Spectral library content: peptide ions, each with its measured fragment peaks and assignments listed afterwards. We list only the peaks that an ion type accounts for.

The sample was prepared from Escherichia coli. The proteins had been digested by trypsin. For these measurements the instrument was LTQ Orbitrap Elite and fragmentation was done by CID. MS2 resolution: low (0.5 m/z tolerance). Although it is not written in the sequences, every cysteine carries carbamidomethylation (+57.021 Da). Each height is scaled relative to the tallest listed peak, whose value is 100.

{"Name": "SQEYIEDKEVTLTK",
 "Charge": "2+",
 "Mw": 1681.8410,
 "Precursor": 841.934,
 "ions": [[248.0, 39, "y2+"], [345.0, 43, "b3+"], [361.3, 34, "y3+"], [462.2, 32, "y4+"], [508.1, 79, "b4+"], [561.3, 22, "y5+"], [621.1, 44, "b5+"], [734.2, 16, "y12++"], [798.3, 35, "y13++"], [818.5, 42, "y7+"], [933.3, 86, "y8+"], [1062.4, 100, "y9+"], [1063.4, 85, "y9+ M+1"], [1122.4, 18, "b9+"], [1123.4, 15, "b9+ M+1"], [1175.6, 21, "y10+"], [1221.6, 40, "b10+"], [1322.4, 14, "b11+"], [1338.6, 18, "y11+"]]}
How sure: 0.99

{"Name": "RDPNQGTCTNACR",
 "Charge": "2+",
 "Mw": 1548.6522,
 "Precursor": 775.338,
 "ions": [[254.9, 10, "b2-NH3+"], [272.0, 65, "b2+"], [406.1, 9, "y3+"], [483.1, 12, "b4+"], [503.2, 6, "y4-NH3+"], [520.2, 6, "y4+"], [611.2, 9, "b5+"], [621.1, 5, "y5+"], [639.8, 6, "y11++"], [752.4, 6, "b7-NH3+"], [882.3, 5, "y7+"], [939.2, 8, "y8+"], [1030.4, 6, "b9+"], [1031.5, 4, "b9+ M+1"], [1144.4, 7, "b10+"], [1215.5, 5, "b11+"], [1261.5, 12, "y11-NH3+"], [1278.3, 100, "y11+"], [1279.4, 48, "y11+ M+1"], [1376.5, 9, "y12-NH3+"]]}
How sure: 0.99